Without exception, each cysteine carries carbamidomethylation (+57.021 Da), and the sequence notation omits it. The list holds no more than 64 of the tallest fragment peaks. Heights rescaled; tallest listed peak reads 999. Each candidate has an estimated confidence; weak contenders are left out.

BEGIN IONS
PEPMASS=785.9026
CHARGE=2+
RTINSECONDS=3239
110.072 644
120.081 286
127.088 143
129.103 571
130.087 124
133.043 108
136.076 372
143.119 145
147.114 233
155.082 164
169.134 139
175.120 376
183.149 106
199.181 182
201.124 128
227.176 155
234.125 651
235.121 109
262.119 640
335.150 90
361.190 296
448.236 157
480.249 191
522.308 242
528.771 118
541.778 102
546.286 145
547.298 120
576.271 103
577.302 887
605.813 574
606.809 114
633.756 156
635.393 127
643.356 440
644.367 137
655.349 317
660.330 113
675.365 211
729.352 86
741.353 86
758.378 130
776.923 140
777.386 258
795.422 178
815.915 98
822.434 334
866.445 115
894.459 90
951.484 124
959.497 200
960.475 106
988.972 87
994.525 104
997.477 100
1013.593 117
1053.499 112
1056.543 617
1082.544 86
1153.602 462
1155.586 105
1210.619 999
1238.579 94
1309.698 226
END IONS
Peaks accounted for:
  175.120 y1 +R
  335.150 y2 +C
  448.236 y3 +I
  547.298 y4 +V
  675.365 y5 +Q
  822.434 y6 +F
  959.497 y7 +H
  480.249 y7++
  1056.543 y8 +P
  528.771 y8++
  1153.602 y9 +P
  577.302 y9++
  1210.619 y10 +G
  605.813 y10++
  1309.698 y11 +V
  655.349 y11++
  262.119 b2 +NF
  361.190 b3 +V
  234.125 a2
  777.386 parent-NH3++
  127.088 int(GP-CO)
  155.082 int(GP)
  235.121 int(PH)
  110.072 imm(H)
  120.081 imm(F)
  133.043 imm(C(cam))
Sequences that fit: {"NFVGPPHFQVICR": "99%"}
Mods: only the fixed ones; Molecular formula: C72H107N21O17S; Matched intensity: 61%; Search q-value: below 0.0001; Protein match: Cytoplasmic FMR1-interacting protein 1 (CYFIP1, Q7L576); Residues: 907-919

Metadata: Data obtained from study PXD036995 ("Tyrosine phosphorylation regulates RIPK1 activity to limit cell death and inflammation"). Source organism: Homo sapiens. Sample details: strain: HEK293T; material: cells; genotype: overexpression of Flag-tagged human RIPK1; treatment: anti-Flag pull-down of Flag-RIPK1; extract: anti-Flag immunoprecipitate, in-gel tryptic digest. Cleaved with trypsin. Fragmentation: HCD; instrument: Orbitrap Fusion.